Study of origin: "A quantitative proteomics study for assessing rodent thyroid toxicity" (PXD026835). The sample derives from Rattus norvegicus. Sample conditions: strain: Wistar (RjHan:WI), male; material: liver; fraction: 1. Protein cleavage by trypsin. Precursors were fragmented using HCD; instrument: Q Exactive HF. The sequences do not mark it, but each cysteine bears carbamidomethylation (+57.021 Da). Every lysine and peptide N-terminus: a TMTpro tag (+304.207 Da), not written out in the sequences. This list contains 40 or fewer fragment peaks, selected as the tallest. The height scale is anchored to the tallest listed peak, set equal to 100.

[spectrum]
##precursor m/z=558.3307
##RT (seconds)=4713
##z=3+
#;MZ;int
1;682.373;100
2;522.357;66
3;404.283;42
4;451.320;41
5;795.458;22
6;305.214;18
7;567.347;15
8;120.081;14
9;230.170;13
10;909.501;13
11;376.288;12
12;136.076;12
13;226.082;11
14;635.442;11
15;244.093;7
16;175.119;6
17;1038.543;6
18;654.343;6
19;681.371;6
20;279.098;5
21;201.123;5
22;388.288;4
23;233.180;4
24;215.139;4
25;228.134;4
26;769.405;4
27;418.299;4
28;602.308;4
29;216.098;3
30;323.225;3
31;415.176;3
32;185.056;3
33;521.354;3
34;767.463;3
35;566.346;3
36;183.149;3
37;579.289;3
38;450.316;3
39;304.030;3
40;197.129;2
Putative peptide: VYDLNEIAK
Match confidence: secure, 99%
Formula: C64[13C]14H127N13[15N]4O22
Error: +0.6 ppm
Bonds covered: 8 of 8
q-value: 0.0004
Observed mass: 1671.970 Da
Order taken from the database: none
What each peak is: 682.373 -> b3, 522.357 -> y2, 404.283 -> b1, 451.320 -> y1, 795.458 -> b4, 305.214 -> tag ion, 567.347 -> b2, 909.501 -> b5, 376.288 -> a1, 136.076 -> Imm-Y, 226.082 -> internal-NE-H2O, 635.442 -> y3, 244.093 -> internal-NE, 1038.543 -> b6, 279.098 -> internal-YD, 228.134 -> internal-LN, 216.098 -> internal-NE-CO, 767.463 -> a4